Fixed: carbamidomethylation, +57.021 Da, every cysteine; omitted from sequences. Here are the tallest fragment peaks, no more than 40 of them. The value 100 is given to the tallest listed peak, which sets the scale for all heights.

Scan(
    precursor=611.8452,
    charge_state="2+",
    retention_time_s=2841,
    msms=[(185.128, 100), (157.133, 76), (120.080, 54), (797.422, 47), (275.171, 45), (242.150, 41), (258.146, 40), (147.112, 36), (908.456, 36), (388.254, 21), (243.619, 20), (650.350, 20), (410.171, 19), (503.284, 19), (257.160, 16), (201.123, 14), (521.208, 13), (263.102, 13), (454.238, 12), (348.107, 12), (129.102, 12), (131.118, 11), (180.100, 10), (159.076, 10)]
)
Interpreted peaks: 147.112 -> y1, 275.171 -> y2, 388.254 -> y3, 503.284 -> y4, 650.350 -> y5, 797.422 -> y6, 185.128 -> b2, 129.102 -> y1-H2O, 257.160 -> y2-H2O, 258.146 -> y2-NH3, 908.456 -> y7-NH3, 454.238 -> y7-H2O++, 157.133 -> a2, 242.150 -> internal LQ, 263.102 -> internal FD, 410.171 -> internal FFD, 120.080 -> immonium F
Top hit: LALQFFDIQK (very strong, 99%)
Mods: none
Chemical formula: C59H91N13O15
Explained intensity: 87%
Bonds covered: 7 of 9
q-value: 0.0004

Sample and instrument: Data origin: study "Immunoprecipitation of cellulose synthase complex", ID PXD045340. Sample species: Arabidopsis thaliana. The sample: material: seedlings; genotype: expressing LTi6b-GFP; treatment: control bait LTi6b-GFP; time: 10 days old; extract: GFP-Trap immunoprecipitation, on-bead trypsin digest. Proteins were digested with trypsin. Setup: Q Exactive, HCD.